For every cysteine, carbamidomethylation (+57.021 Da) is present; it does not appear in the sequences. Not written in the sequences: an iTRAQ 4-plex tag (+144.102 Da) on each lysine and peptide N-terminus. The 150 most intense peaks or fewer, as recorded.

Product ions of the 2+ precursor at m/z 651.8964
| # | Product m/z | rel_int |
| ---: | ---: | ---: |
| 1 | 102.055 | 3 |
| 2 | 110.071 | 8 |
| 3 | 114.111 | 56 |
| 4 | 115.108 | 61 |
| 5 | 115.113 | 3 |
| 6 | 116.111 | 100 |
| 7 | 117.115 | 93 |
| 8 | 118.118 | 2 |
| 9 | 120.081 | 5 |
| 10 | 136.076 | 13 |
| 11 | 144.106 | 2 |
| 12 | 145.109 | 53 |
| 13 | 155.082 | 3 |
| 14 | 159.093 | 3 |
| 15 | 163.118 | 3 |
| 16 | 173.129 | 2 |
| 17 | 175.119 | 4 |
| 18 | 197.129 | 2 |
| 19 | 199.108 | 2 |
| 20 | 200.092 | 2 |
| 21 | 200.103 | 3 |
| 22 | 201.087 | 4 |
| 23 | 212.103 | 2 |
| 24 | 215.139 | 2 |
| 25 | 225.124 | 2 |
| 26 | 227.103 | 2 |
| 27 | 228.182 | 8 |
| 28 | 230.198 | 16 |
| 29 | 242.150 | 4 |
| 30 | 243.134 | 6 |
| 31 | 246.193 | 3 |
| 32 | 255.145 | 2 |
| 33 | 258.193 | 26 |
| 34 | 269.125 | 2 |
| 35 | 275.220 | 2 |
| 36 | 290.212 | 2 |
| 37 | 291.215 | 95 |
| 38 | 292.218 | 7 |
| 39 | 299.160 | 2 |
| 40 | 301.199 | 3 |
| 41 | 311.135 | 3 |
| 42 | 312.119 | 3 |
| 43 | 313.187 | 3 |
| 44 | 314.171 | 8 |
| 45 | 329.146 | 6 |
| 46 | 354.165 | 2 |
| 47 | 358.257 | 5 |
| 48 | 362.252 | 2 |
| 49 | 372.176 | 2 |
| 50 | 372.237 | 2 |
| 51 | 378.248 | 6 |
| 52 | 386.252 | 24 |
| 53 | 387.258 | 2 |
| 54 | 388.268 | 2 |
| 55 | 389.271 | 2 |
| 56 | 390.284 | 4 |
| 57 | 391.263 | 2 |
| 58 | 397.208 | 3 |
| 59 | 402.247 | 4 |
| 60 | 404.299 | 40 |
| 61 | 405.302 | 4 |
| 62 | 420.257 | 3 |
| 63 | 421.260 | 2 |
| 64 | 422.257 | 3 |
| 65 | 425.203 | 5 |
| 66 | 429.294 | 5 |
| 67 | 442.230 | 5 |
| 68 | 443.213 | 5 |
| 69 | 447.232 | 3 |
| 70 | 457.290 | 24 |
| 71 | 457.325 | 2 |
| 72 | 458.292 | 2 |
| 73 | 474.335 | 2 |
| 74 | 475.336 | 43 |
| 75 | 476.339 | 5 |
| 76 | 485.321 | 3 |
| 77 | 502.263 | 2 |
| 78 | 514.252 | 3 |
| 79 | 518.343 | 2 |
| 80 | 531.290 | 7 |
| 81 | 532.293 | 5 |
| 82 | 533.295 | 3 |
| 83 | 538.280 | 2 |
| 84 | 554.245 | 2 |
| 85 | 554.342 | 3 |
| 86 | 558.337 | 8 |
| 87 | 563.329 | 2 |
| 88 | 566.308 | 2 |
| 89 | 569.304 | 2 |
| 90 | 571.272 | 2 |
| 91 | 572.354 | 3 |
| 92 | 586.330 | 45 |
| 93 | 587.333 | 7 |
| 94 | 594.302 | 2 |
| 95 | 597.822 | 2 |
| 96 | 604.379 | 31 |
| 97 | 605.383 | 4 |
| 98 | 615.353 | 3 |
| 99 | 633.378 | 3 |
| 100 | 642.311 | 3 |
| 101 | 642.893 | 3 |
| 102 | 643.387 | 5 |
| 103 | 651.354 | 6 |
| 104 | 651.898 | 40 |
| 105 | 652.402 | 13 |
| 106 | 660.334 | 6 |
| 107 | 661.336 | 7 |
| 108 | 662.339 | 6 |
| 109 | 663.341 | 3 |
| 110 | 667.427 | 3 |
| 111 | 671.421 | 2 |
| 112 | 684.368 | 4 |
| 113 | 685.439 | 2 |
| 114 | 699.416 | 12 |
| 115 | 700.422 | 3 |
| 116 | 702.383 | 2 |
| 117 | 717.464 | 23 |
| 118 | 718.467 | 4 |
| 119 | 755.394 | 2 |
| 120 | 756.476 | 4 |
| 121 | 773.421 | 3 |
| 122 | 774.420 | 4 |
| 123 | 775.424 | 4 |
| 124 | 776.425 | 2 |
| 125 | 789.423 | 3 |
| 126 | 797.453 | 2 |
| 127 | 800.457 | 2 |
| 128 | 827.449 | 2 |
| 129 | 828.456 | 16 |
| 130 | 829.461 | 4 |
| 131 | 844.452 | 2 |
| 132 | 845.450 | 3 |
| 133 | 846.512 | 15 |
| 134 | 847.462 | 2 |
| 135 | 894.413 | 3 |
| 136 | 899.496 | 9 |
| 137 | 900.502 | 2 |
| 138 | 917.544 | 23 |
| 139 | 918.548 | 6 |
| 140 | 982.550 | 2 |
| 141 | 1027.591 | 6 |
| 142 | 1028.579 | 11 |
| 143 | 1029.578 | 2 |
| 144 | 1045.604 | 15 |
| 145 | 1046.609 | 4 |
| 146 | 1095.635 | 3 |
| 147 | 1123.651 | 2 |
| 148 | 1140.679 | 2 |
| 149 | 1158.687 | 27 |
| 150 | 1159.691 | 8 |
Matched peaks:
ion	m/z
Imm-E	102.055
reporter	114.111
reporter	115.108
reporter	115.113
reporter	116.111
reporter	117.115
reporter iso1	118.118
whole tag	145.109
int. QA	200.103
int. AE	201.087
int. EI-CO	215.139
int. EI-H2O	225.124
a1	230.198
int. EI	243.134
b1	258.193
y1	291.215
y1 iso1	292.218
int. QAE-H2O	311.135
int. AEI	314.171
int. QAE	329.146
int. EIE-H2O	354.165
a2	358.257
int. EIE	372.176
b2	386.252
b2 iso1	387.258
y2	404.299
y2 iso1	405.302
a3	429.294
int. QAEI	442.230
int. AEIE	443.213
b3	457.290
y3-H2O	457.325
b3 iso1	458.292
y3	475.336
y3 iso1	476.339
a4	558.337
b4-NH3	569.304
b4	586.330
b4 iso1	587.333
y4	604.379
y4 iso1	605.383
p-H2O^2	642.893
p-NH3^2	643.387
p^2	651.898
p^2 iso1	652.402
a5	671.421
b5	699.416
b5 iso1	700.422
y5	717.464
y5 iso1	718.467
b6	828.456
b6 iso1	829.461
y6	846.512
b7	899.496
b7 iso1	900.502
y7	917.544
y7 iso1	918.548
y8-H2O	1027.591
y8-NH3	1028.579
y8-NH3 iso1	1029.578
y8	1045.604
y8 iso1	1046.609
Likeliest peptide: LQAEIEALK
How sure: 0.99
Other contenders: n/a
Modifications: only the fixed ones
Elemental formula: C53[13C]6H103N13[15N]2O17
Error: -1.2 ppm
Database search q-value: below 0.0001
Protein match: Keratin, type II cytoskeletal 8 (Krt8, P11679)
Residues: 323-331
Precursor neutral mass: 1301.778 Da
Order not fixed by the main ion series: none

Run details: Derived from Mus musculus. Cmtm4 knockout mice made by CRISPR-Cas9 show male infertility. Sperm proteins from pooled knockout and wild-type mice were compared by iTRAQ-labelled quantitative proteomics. Conditions of this sample: material: sperm; itraq mix: Cmtm4 knockout and wild type. Proteins were subjected to digestion with trypsin. The data come from Q Exactive.